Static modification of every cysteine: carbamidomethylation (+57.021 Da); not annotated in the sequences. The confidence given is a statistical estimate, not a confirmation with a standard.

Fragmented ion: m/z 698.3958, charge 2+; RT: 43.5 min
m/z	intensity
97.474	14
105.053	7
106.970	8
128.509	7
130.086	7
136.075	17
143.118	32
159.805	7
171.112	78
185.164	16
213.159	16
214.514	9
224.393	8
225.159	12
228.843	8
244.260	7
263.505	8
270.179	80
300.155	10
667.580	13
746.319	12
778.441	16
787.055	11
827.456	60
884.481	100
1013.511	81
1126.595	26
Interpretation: AVVLEGPGQEAVVK
Confidence: 0.90
Modified residues: none | Theoretical neutral mass: 1394.7769 Da | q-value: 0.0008 | Protein's organism: Paramecium tetraurelia | Residues the ladder does not order: A1-V2, P7-K14
Ion assignments: [(827.456, "y8"), (884.481, "y9"), (1013.511, "y10"), (1126.595, "y11"), (171.112, "b2"), (270.179, "b3"), (130.086, "y1-NH3"), (143.118, "a2"), (185.164, "int(VL-CO)"), (213.159, "int(VL)"), (300.155, "int(LEG)")]

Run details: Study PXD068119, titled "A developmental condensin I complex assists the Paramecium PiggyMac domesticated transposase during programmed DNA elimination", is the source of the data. In terms of species, the sample is from Paramecium tetraurelia. The digesting enzyme was trypsin. The instrument was timsTOF Pro 2.